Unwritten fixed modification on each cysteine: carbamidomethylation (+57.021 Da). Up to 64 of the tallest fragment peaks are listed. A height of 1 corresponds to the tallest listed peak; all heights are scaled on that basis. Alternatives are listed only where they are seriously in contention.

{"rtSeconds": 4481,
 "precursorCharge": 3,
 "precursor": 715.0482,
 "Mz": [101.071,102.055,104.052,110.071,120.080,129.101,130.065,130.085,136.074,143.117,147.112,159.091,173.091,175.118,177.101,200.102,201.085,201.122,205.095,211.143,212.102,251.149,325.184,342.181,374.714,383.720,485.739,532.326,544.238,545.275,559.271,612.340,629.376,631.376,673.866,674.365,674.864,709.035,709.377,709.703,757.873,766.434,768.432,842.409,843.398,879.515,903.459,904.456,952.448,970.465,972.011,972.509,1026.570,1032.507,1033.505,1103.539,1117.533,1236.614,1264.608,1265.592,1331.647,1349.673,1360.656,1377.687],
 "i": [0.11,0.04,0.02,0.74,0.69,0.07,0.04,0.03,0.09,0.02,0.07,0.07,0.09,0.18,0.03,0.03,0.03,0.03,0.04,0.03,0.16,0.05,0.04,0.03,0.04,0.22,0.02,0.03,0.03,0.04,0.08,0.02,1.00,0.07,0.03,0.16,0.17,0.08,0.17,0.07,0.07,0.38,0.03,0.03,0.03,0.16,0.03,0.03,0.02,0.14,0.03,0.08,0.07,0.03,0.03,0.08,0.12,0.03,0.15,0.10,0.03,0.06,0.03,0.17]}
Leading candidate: EALDRWAQFFIHPLMIR
How sure: 99%
Close rivals: none
Formula: C101H151N27O23S | Mass error: +1.4 ppm | Share of listed intensity explained: 71% | Protein: Nardilysin (NRDC, O43847) | Position in protein: 285-301 | Precursor neutral mass: 2142.123 Da
Matched peaks:
y1: 175.118
y4: 532.326
y5: 629.376
y6: 766.434
y6++: 383.720
y7: 879.515
y15++: 972.011
b2: 201.085
b7: 842.409
b8: 970.465
b8++: 485.739
b9: 1117.533
b9++: 559.271
b10: 1264.608
b11: 1377.687
b12++: 757.873
b8-H2O: 952.448
b11-NH3: 1360.656
a1: 102.055
a2: 173.091
a10: 1236.614
prec-H2O+++: 709.035
internal AQ: 200.102
internal PL: 211.143
internal IH: 251.149
internal PLM: 342.181
immonium Q: 101.071
immonium M: 104.052
immonium H: 110.071
immonium F: 120.080
immonium W: 159.091

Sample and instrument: Taxonomy: Homo sapiens. Conditions of this sample: material: ejaculated spermatozoa. Protease used: trypsin. Frag. method: HCD.